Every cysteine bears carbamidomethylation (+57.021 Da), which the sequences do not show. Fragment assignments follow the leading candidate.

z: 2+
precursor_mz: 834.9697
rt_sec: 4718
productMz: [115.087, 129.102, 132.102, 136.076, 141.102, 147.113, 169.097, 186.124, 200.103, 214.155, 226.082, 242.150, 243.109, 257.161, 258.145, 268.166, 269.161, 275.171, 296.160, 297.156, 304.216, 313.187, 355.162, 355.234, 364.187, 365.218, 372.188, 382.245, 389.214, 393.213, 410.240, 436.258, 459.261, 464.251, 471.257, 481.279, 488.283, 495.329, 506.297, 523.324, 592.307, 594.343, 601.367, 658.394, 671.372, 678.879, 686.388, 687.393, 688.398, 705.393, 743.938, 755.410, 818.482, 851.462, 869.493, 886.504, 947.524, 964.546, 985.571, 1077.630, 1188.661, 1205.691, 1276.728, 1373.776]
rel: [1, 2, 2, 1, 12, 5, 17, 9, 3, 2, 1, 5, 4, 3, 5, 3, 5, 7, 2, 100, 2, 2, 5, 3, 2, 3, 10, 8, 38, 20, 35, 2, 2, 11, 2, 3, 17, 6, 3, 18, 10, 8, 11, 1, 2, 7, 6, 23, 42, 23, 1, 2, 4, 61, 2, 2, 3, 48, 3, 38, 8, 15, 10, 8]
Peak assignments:
147.113  y1
275.171  y2
389.214  y3
488.283  y4
601.367  y5
688.398  y6
851.462  y7
964.546  y8
1077.630  y9
1205.691  y10
1276.728  y11
1373.776  y12
687.393  y12^2
743.938  y13^2
296.160  b3
393.213  b4
464.251  b5
592.307  b6
705.393  b7
818.482  b8
129.102  y1-H2O
257.161  y2-H2O
258.145  y2-NH3
372.188  y3-NH3
471.257  y4-NH3
671.372  y6-NH3
947.524  y8-NH3
1188.661  y10-NH3
594.343  y10-H2O^2
678.879  y12-NH3^2
268.166  a3
365.218  a4
436.258  a5
141.102  internal-PA-CO
169.097  internal-PA
200.103  internal-AQ
214.155  internal-QL-CO
242.150  internal-QL
243.109  internal-NQ
297.156  internal-PAQ
313.187  internal-AQL
355.234  internal-QLL
364.187  internal-LYS
410.240  internal-IPAQ
523.324  internal-PAQLL
686.388  internal-PAQLLY
136.076  imm. Y
Shortlist:
  (pyro)-QAIPAQLLYSLVNQK, probability 99%
Modifications: cyclisation to pyroglutamate on the N-terminus; Chemical formula: C77H125N19O22; Theoretical neutral mass: 1667.9247 Da; Precursor mass error: +0.1 ppm; Intensity explained: 92%; Cleavages seen: 13 of 14; Protein match: PatA subfamily (slr1693, P74294); Protein positions: 18-32

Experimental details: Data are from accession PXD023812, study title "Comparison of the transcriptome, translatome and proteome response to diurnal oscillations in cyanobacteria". The biological source of the sample is Synechocystis sp. PCC 6803 substr. GT-I. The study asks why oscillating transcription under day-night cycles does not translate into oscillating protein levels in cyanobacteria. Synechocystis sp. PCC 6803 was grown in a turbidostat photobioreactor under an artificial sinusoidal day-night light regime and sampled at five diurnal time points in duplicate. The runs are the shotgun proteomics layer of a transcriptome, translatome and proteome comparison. Experimental condition: strain: PCC 6803 substrain GT-I; material: cells; medium: BG-11; setting: turbidostat photobioreactor, artificial day-night light regime, 7% CO2. Digestion enzyme: trypsin. Instrument: Q Exactive HF, HCD.